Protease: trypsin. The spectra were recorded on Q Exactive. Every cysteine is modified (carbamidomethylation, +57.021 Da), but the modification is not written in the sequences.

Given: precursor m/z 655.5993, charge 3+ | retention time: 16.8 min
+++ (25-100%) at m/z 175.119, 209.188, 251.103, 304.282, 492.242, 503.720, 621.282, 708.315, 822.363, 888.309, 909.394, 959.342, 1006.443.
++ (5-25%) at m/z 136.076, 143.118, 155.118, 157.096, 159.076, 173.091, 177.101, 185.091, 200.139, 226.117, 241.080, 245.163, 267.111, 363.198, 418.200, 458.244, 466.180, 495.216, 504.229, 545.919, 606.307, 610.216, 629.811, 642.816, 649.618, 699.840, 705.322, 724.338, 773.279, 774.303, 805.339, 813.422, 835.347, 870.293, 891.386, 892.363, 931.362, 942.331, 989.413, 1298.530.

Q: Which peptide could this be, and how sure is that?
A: DYNDHQDAPSNSEETSR, probability 99%

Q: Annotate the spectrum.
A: 959.342 b8, 909.394 y8, 708.315 y6, 888.309 b7, 621.282 y5, 251.103 a2, 822.363 y7, 492.242 y4, 503.720 y9 2+, 1006.443 y9, 175.119 y1, 989.413 y9-NH3, 495.216 y9-NH3 2+, 363.198 y3, 136.076 immonium Y, 185.091 int PS, 870.293 b7-H2O, 891.386 y8-H2O, 892.363 y8-NH3, 942.331 b8-NH3, 773.279 b6, 835.347 y15-NH3 2+, 805.339 y7-NH3, 157.096 int PS-CO

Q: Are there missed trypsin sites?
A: There are none.